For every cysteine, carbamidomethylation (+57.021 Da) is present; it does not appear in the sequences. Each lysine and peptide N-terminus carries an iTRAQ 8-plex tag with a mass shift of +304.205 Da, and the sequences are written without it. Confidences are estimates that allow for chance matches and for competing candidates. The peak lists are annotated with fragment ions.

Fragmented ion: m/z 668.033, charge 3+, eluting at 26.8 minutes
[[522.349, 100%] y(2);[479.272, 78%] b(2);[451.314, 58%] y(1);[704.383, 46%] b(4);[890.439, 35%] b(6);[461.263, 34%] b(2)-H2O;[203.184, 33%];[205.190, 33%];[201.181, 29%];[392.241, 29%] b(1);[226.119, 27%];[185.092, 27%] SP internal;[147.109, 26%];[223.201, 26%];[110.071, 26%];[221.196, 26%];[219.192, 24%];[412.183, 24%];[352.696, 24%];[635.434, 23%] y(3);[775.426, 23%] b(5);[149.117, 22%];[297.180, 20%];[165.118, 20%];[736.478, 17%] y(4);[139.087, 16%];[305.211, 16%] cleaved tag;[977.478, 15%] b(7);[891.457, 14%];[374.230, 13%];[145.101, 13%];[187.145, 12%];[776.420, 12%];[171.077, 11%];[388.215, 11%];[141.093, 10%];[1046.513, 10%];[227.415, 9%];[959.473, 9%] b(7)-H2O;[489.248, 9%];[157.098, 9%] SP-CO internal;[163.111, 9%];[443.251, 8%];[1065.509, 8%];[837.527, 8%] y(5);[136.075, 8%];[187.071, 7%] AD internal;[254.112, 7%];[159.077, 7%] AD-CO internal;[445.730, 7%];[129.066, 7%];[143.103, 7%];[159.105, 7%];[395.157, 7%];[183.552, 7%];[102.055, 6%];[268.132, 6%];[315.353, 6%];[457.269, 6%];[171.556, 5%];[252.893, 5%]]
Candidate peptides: {"SSPQADSSTTTIAK": "99%"}
Modifications: only the fixed ones; Theoretical neutral mass: 2001.0840 Da; Share of listed intensity explained: 47%; Backbone bonds with an ion: 11 of 13; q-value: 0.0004; Observed mass: 2001.077 Da; Order not fixed by the main ion series: P3-Q4, S8-T9

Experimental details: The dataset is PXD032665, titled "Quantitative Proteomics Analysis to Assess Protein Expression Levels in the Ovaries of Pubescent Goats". Organism(s): Capra hircus. Sample conditions: strain: Anhui white goat; material: ovary; itraq mix: prepubertal and pubertal ovaries. The protein sample was treated with trypsin for digestion. Data acquired on Q Exactive HF.